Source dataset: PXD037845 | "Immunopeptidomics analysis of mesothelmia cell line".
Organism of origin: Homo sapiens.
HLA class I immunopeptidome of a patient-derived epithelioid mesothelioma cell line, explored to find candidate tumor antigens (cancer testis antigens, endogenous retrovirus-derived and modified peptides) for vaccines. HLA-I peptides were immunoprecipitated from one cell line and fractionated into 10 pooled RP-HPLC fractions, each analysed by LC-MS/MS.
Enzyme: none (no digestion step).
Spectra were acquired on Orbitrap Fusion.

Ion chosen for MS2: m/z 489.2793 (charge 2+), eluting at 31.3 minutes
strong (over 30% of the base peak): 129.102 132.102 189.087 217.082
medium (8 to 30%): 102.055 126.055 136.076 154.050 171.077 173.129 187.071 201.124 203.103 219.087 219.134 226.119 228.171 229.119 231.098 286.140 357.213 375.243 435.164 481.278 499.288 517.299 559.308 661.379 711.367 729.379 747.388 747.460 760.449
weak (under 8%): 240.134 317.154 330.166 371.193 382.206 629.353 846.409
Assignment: TEVKTSTVI
Match probability: 99%
Chemical formula: C42H76N10O16
Backbone bonds with an ion: 5 of 8
Source protein: Integrator complex subunit 12 (INTS12, Q96CB8)
Protein's organism: Homo sapiens
Interpreted peaks: 102.055 (imm E) | 132.102 (y1) | 203.103 (a2) | 231.098 (b2) | 330.166 (b3) | 357.213 (internal EVK) | 559.308 (b5) | 729.379 (b7-H2O) | 747.388 (b7) | 747.460 (y7)